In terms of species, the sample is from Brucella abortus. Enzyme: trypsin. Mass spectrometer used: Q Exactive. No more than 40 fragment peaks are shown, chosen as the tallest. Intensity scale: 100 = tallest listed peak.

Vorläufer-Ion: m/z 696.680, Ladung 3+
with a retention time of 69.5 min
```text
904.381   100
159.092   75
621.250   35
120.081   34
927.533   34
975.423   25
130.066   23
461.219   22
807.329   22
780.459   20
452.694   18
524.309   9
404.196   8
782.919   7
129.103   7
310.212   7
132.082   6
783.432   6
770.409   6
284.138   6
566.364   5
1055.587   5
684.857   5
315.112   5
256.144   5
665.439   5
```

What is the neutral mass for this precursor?
The value is 2087.018 Da, the product of (m/z − 1.00728) and 3.

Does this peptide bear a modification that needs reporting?
Yes, namely carbamidomethylation on C13 and carbamidomethylation on C16.

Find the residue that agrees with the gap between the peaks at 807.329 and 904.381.
Measured gap 97.052 versus residue mass 97.053: a match to proline (P).

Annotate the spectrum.
404.196 = y3; 461.219 = y4; 621.250 = y5; 807.329 = y6; 904.381 = y7; 452.694 = y7++; 975.423 = y8; 566.364 = b5; 665.439 = b6; 780.459 = b7; 927.533 = b8; 129.103 = y1-H2O; 256.144 = PW-CO internal; 284.138 = PW internal; 310.212 = PVL internal; 315.112 = C[+57.0215]GP internal; 524.309 = PVLVD internal; 120.081 = Imm-F; 159.092 = Imm-W

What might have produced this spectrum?
KQPVLVDFWAPWC[+57.0215]GPC[+57.0215]K 0.99